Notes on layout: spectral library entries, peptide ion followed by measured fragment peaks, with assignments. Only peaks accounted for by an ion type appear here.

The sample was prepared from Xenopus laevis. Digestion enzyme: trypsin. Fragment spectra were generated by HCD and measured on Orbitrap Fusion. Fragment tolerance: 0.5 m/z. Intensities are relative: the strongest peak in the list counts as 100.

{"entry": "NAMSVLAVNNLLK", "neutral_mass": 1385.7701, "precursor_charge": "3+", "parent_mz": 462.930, "ions": [
  {"mz": 601.28, "intensity": 100.0, "assignment": "y5 or y11 2+"},
  {"mz": 771.45, "intensity": 97.1, "assignment": "y7"},
  {"mz": 386.15, "intensity": 86.9, "assignment": "y7 2+ or b4-H2O"},
  {"mz": 186.08, "intensity": 84.5, "assignment": "b2"},
  {"mz": 700.35, "intensity": 84.5, "assignment": "y6"},
  {"mz": 158.01, "intensity": 62.5, "assignment": "a2"},
  {"mz": 485.12, "intensity": 58.7, "assignment": "b5-H2O"},
  {"mz": 772.45, "intensity": 51.1, "assignment": "y7 isotope"},
  {"mz": 260.29, "intensity": 43.0, "assignment": "y2"},
  {"mz": 147.11, "intensity": 40.9, "assignment": "y1"},
  {"mz": 129.11, "intensity": 35.1, "assignment": "y1-H2O"},
  {"mz": 404.13, "intensity": 31.8, "assignment": "b4"},
  {"mz": 487.31, "intensity": 30.8, "assignment": "y4"},
  {"mz": 701.40, "intensity": 25.1, "assignment": "y6 isotope"},
  {"mz": 884.60, "intensity": 19.0, "assignment": "y8"}
]}
How sure: near certain